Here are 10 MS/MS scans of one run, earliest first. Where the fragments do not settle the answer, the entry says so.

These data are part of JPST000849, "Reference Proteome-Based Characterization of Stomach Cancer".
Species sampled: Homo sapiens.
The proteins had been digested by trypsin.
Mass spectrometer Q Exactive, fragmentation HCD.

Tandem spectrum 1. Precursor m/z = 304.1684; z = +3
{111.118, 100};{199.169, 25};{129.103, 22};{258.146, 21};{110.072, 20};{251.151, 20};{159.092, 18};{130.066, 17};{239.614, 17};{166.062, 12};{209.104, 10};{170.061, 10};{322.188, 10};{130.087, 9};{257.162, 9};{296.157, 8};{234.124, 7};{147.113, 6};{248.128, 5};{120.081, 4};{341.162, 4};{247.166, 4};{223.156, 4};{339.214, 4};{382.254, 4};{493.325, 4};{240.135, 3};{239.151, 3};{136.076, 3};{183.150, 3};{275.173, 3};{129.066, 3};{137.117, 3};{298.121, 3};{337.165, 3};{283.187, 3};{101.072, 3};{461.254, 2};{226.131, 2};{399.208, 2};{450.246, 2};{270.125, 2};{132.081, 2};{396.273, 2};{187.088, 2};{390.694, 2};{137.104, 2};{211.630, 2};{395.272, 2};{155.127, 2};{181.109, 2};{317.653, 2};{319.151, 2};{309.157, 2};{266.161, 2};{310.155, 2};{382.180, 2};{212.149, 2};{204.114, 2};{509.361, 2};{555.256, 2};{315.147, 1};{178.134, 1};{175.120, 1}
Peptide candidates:
1. IHAQWQK - 0.99
Modified residues: none; Mass error: +1.4 ppm
Peak annotations: 101.072 immonium Q, 110.072 immonium H, 129.103 y1-H2O, 130.087 y1-NH3, 147.113 y1, 159.092 immonium W, 223.156 a2, 251.151 b2, 257.162 y2-H2O, 258.146 y2-NH3, 275.173 y2, 310.155 b5-NH3 2+, 322.188 b3, 337.165 int(HAQ), 390.694 y6-NH3 2+, 399.208 y6 2+, 450.246 b4, 461.254 y3

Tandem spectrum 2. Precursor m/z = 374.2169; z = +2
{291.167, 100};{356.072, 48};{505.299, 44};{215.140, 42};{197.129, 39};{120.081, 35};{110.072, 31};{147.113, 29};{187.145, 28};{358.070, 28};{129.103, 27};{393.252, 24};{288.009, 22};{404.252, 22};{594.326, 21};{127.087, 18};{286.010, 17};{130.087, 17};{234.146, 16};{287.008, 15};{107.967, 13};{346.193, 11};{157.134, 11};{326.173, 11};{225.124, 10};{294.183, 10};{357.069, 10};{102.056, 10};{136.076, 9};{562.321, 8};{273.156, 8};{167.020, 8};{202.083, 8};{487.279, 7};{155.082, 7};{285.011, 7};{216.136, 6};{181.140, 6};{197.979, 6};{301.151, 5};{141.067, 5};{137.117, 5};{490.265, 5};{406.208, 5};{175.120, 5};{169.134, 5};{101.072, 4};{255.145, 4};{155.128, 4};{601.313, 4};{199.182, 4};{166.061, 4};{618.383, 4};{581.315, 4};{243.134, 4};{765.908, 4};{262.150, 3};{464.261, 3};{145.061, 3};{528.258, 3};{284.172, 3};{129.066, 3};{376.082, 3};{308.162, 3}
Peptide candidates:
1. ELTIGSK - 0.65
2. ELTLGSK - 0.30
These differ only by I and L, which have the same mass.
Peak annotations, assuming the first: 102.056 a1, 129.103 y1-H2O, 130.087 y1-NH3, 147.113 y1, 215.140 a2, 216.136 y2-H2O, 225.124 b2-H2O, 234.146 y2, 243.134 b2, 273.156 y3-H2O, 291.167 y3, 326.173 b3-H2O, 404.252 y4, 505.299 y5, 618.383 y6

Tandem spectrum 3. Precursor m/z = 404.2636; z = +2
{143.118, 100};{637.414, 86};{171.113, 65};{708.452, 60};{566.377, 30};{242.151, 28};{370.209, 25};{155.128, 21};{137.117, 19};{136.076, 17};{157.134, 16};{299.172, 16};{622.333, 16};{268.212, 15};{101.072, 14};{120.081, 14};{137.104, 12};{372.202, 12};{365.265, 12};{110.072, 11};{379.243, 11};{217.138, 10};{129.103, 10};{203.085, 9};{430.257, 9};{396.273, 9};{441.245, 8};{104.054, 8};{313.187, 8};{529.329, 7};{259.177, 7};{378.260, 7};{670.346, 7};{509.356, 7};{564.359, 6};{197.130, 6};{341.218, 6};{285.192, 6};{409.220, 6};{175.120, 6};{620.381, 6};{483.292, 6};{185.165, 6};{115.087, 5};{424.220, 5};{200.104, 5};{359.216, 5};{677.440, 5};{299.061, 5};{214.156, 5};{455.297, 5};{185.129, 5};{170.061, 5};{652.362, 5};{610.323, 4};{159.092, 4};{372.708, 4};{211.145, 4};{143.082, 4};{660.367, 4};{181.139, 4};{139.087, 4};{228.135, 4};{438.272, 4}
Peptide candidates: no reliable match

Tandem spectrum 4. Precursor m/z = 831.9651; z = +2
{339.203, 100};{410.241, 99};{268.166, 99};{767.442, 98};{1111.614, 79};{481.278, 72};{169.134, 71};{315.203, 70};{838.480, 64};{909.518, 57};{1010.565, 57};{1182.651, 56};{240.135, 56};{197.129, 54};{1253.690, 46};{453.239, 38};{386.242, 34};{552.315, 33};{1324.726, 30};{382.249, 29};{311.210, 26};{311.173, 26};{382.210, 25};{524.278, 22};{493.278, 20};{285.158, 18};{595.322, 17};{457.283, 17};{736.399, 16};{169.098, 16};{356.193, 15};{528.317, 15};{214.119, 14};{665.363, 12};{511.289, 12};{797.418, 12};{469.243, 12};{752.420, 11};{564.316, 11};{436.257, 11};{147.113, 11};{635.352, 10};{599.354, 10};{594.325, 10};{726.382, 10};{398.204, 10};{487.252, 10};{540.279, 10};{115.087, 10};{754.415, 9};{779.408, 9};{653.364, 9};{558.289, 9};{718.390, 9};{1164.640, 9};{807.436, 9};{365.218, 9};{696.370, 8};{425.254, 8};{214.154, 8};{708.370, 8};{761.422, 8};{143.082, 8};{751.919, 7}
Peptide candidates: no confident match

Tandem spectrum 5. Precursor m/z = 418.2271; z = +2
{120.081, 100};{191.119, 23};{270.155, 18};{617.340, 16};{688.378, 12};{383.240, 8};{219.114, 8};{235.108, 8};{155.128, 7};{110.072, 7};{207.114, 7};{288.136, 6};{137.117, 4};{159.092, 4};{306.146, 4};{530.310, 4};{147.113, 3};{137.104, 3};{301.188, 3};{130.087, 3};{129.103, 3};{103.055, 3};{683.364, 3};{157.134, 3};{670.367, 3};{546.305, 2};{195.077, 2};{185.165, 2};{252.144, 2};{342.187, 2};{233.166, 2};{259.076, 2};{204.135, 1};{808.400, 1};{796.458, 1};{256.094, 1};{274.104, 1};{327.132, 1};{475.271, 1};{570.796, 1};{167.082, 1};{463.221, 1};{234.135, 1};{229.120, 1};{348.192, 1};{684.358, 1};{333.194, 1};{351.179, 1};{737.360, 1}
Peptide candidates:
1. FASNIQR - 0.75
Peak annotations: 120.081 immonium F, 191.119 a2, 219.114 b2, 288.136 b3-H2O, 306.146 b3, 530.310 y4, 617.340 y5, 670.367 y6-H2O, 688.378 y6

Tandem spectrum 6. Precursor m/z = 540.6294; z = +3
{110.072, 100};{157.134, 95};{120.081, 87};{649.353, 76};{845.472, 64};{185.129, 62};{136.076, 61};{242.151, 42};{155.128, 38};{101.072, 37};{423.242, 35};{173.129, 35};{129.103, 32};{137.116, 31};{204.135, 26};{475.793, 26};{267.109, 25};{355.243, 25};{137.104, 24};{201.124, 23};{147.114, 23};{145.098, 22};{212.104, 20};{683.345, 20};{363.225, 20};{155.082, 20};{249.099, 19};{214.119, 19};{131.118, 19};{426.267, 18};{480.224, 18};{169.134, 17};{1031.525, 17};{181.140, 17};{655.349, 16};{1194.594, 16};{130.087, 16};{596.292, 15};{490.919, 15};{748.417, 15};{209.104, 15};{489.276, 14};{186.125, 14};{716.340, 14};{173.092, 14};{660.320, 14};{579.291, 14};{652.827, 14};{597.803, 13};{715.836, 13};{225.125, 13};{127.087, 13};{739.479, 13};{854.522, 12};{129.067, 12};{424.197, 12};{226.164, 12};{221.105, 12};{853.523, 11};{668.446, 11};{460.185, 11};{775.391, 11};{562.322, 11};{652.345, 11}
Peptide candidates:
1. VVQVYADTQEINLK - 0.85
Modified residues: none; Mass error: +6.0 ppm
Peak annotations: 101.072 immonium Q, 129.103 y1-H2O, 130.087 y1-NH3, 136.076 immonium Y, 147.114 y1, 423.242 y7 2+, 426.267 b4, 597.803 y10 2+, 775.391 b7, 845.472 y7, 1031.525 y9, 1194.594 y10

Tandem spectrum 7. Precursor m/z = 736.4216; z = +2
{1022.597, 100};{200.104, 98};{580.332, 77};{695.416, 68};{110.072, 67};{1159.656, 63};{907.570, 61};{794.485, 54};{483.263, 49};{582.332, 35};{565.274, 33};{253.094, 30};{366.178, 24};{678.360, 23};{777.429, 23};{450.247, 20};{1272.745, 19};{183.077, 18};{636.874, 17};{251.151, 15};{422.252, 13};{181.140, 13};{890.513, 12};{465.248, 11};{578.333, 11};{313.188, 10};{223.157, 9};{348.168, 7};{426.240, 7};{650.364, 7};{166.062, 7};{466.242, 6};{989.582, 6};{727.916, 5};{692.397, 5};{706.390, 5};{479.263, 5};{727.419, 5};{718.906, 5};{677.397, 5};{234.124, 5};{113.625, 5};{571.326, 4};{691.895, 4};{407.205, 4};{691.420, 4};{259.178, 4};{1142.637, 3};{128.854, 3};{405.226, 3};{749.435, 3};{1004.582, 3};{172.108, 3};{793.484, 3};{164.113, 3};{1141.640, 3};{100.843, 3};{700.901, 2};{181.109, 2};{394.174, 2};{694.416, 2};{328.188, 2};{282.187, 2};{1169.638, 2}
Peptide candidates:
1. NITPGVLPPDHAIK - 0.65
Peak annotations: 110.072 immonium H, 426.240 b4, 465.248 b5-H2O, 466.242 b5-NH3, 483.263 b5, 582.332 b6, 677.397 b7-H2O, 695.416 b7, 727.419 precursor-H2O 2+, 727.916 precursor-NH3 2+, 777.429 y7, 890.513 y8, 989.582 y9

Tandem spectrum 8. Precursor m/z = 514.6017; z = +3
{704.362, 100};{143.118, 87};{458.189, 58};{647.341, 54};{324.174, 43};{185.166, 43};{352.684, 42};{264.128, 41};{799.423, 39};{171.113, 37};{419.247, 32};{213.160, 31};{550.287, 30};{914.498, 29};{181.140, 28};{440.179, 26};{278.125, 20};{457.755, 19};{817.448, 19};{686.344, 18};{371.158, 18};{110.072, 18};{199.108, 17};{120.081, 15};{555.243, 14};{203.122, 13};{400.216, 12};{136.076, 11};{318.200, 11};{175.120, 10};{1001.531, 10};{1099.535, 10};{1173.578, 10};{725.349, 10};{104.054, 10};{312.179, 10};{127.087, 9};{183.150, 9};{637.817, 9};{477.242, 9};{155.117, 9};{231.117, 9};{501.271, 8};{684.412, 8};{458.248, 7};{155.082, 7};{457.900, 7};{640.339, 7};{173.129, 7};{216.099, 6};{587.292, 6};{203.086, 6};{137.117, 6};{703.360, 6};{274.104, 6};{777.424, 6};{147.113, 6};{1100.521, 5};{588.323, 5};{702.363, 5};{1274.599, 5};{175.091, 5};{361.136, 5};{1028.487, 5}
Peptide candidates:
1. VLVMANDPNYLHR - 0.90
Modified residues: none; Mass error: +0.8 ppm
Peak annotations: 104.054 immonium M, 110.072 immonium H, 136.076 immonium Y, 175.120 y1, 185.166 a2, 213.160 b2, 312.179 y2, 400.216 y6 2+, 588.323 y4, 702.363 y5, 799.423 y6, 1028.487 y8, 1099.535 y9, 1100.521 b10-NH3

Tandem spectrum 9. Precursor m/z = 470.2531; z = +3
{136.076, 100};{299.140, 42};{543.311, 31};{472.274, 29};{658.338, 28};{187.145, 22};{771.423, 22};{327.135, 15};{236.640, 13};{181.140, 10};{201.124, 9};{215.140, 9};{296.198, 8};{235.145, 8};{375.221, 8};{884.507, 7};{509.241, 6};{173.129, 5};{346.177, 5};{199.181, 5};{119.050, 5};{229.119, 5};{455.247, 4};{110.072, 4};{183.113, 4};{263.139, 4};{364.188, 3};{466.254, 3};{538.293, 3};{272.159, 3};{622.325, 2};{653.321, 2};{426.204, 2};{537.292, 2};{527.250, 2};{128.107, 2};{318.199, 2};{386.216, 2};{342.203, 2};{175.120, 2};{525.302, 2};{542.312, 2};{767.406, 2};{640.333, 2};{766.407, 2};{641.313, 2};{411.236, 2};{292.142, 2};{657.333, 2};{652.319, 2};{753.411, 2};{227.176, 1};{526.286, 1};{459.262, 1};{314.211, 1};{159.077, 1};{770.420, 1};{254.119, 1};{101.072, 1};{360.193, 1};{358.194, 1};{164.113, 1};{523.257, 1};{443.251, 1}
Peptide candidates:
1. VTTVAADQSFTIR - 0.85
Modified residues: none; Mass error: +1.2 ppm
Peak annotations: 101.072 immonium Q, 173.129 a2, 175.120 y1, 183.113 b2-H2O, 201.124 b2, 272.159 int(TVA), 472.274 b5, 525.302 b6-H2O, 543.311 b6, 640.333 b7-H2O, 658.338 b7

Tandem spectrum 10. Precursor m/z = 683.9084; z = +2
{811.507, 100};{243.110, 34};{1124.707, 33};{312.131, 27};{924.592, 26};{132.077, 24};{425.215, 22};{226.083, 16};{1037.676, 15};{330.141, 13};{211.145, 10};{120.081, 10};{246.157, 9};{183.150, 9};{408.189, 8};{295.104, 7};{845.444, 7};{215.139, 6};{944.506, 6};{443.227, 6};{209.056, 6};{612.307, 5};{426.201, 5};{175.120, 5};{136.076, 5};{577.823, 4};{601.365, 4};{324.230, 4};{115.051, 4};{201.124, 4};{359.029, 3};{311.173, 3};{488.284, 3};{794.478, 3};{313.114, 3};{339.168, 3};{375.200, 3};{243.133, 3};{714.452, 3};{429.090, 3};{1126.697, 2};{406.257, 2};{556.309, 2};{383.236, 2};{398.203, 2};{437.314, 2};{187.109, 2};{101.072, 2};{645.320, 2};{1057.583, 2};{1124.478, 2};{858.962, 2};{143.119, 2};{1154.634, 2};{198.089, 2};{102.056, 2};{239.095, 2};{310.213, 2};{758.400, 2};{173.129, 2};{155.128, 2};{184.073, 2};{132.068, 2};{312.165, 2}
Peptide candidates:
1. NQSLIPLLLEAR - 0.99
Modified residues: none; Mass error: +3.1 ppm
Peak annotations: 101.072 immonium Q, 102.056 immonium E, 173.129 int(SL-CO), 175.120 y1, 183.150 int(IP-CO), 201.124 int(SL), 211.145 int(IP), 215.139 int(LE-CO), 226.083 b2-NH3, 243.110 b2, 243.133 int(LE), 246.157 y2, 312.131 b3-H2O, 313.114 b3-NH3, 324.230 int(LIP), 330.141 b3, 375.200 y3, 406.257 y7 2+, 425.215 b4-H2O, 426.201 b4-NH3, 437.314 int(LIPL), 443.227 b4, 488.284 y4, 556.309 b5, 601.365 y5, 714.452 y6, 794.478 y7-NH3, 811.507 y7, 924.592 y8, 1037.676 y9, 1124.707 y10